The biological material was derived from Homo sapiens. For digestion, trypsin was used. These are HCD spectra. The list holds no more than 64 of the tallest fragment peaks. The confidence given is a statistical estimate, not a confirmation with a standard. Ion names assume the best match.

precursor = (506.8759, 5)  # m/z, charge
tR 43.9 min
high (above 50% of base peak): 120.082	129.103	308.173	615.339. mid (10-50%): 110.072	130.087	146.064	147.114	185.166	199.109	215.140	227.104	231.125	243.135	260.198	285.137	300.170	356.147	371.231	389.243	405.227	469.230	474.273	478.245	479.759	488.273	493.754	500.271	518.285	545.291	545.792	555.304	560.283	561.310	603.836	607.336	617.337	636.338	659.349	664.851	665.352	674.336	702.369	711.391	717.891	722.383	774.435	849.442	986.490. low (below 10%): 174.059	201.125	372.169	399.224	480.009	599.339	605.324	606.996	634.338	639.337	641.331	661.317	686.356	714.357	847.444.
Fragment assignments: 147.114: y1; 260.198: y2; 389.243: y3; 518.285: y4; 615.339: y5; 308.173: y5++; 702.369: y6; 849.442: y7; 493.754: y8++; 607.336: y10++; 405.227: y10+++; 664.851: y11++; 243.135: b2; 371.231: b3; 488.273: b8++; 545.291: b9++; 659.349: b11++; 561.310: b14+++; 639.337: b16+++; 129.103: y1-H2O; 130.087: y1-NH3; 500.271: y4-H2O; 469.230: b4-NH3; 479.759: b8-NH3++; 215.140: a2; 199.109: internal PE-CO; 227.104: internal PE; 285.137: internal HF; 356.147: internal PEE; 372.169: internal HFS; 110.072: imm H; 120.082: imm F; 545.792: b9++ isotope; 665.352: y11++ isotope
Likeliest peptide: LEKDRFSVNLDVKHFSPEELK
Reliability: 99%
Lower-ranked matches: none found
Modifications: none
Formula: C114H180N30O35
Source protein: Alpha-crystallin B chain (CRYAB, P02511)
Organism: Homo sapiens
Precursor neutral mass: 2529.343 Da